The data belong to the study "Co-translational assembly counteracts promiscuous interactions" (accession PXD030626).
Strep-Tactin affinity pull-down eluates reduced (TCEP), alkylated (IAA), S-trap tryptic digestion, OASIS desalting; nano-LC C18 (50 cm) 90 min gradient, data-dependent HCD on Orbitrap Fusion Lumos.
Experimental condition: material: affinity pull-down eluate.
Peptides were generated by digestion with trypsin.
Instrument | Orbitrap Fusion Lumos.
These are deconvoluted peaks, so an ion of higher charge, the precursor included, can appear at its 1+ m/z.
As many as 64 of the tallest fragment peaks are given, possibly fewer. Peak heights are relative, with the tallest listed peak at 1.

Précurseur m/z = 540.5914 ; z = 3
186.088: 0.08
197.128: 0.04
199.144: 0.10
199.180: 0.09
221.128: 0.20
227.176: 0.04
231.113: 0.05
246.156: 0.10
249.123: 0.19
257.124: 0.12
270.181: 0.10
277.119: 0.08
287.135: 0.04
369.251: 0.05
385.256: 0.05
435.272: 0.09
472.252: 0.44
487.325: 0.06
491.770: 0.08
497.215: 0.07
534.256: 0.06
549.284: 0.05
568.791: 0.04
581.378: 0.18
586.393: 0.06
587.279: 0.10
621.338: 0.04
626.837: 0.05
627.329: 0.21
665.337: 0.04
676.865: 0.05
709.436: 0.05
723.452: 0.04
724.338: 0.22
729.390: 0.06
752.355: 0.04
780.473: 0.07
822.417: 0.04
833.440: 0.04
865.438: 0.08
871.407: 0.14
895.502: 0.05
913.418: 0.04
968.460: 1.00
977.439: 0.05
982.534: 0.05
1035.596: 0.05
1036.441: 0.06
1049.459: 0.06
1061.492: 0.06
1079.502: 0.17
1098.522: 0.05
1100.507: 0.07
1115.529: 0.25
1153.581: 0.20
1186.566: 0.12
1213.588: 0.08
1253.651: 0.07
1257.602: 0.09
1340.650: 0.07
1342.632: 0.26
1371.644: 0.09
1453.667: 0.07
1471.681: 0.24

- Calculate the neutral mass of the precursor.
  The m/z less the proton mass (1.00728), all multiplied by 3, is 1618.752 Da.

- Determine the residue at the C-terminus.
  Residue: arginine (R).

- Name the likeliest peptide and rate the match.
  1. FTNAAFPFHDPEAR (99%)

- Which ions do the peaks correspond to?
  186.088 is internal-NA; 221.128 is a2; 231.113 is b2-H2O; 246.156 is y2; 249.123 is b2; 257.124 is internal-NAA; 287.135 is internal-TNA; 472.252 is y4; 497.215 is internal-PFHD; 587.279 is y5; 724.338 is y6; 871.407 is y7; 968.460 is y8; 1115.529 is y9; 1186.566 is y10; 1257.602 is y11; 1371.644 is y12